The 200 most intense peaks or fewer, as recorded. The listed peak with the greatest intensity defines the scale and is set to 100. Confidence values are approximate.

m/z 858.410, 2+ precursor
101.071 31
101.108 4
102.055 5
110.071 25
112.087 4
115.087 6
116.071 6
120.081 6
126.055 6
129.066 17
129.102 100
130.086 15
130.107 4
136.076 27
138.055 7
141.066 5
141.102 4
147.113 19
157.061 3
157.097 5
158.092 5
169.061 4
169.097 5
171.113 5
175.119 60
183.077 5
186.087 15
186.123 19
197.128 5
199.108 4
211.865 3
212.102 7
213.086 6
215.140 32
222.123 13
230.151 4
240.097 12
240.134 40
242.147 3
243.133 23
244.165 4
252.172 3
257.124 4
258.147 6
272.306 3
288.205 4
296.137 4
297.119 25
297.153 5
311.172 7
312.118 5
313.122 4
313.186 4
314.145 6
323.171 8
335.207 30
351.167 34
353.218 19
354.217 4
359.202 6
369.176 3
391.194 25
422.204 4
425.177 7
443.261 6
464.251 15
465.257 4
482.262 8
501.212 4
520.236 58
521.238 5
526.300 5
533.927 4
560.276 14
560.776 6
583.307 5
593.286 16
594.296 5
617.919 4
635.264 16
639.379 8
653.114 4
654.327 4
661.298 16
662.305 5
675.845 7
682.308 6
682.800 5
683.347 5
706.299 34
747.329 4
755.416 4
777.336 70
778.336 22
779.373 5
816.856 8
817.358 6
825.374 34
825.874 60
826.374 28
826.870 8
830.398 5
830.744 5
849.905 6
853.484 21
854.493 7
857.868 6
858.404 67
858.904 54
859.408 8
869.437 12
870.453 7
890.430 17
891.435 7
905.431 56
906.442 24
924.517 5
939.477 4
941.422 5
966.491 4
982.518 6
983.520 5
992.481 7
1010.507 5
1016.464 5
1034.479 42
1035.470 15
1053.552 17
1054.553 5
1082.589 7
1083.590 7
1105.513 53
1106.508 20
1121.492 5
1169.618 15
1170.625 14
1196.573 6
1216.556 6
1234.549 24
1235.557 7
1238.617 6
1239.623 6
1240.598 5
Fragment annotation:
101.071  immonium Q
101.108  immonium K
102.055  immonium E
112.087  immonium R-17
158.092  y1-17
175.119  y1
215.140  int(LE-28)
222.123  b2-18
230.151  int(EK-28)
240.134  b2
243.133  int(LE)
258.147  int(EK)
335.207  b3-18
353.218  b3
391.194  y3
464.251  b4-18
465.257  b4-18 13C
482.262  b4
520.236  y4
521.238  y4 13C
593.286  b5-18
635.264  y5
682.308  y12^2+
706.299  y6
777.336  y7
778.336  y7 13C
858.404  parent^2+
858.904  parent^2+ 13C
859.408  parent^2+ 13C2
905.431  y8
906.442  y8 13C
939.477  b8
982.518  a9
983.520  a9 13C
1010.507  b9
1016.464  y9-18
1034.479  y9
1105.513  y10
1106.508  y10 13C
1196.573  b11
1234.549  y11
1235.557  y11 13C
Assignment: [Gln->pyro-Glu]-QKLEEAEKAADESER
Probability: 0.99
Modifications: cyclisation to pyroglutamate on the N-terminus
Calculated mass: 1714.8010 Da
Intensity explained: 49%
Bonds covered: 12 of 14

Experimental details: The sample derives from Homo sapiens. The sample: material: primary fibroblasts; treatment: interleukin 1-beta; extract: cytoplasmic fraction; method: Q Exactive, data-dependent, label-free. Fragmentation: HCD.